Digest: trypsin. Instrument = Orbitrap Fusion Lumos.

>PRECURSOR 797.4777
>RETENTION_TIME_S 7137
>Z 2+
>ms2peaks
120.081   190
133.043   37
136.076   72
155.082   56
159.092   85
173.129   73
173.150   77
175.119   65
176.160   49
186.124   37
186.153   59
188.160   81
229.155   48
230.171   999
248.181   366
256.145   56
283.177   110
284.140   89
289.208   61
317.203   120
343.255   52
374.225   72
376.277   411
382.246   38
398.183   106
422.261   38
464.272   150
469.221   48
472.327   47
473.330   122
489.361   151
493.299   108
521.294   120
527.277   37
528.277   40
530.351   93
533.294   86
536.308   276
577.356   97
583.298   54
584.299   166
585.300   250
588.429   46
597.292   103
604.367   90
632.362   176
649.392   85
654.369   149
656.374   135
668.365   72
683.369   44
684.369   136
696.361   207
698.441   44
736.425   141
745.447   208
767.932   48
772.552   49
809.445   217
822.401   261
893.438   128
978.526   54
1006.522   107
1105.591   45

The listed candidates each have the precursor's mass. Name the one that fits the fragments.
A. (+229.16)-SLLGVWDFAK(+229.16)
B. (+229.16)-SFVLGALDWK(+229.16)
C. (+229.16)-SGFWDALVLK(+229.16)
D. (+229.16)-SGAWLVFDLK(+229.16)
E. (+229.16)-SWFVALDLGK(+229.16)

Candidate C, (+229.16)-SGFWDALVLK(+229.16).

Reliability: high, 99%
Explained peaks:
imm. F: 120.081
imm. W: 159.092
intact tag: 230.171
a1: 289.208
b1: 317.203
b2: 374.225
y1: 376.277
y2: 489.361
a3: 493.299
b3: 521.294
y3: 588.429
y5: 772.552
b5: 822.401
b6: 893.438
a7: 978.526
b7: 1006.522
b8: 1105.591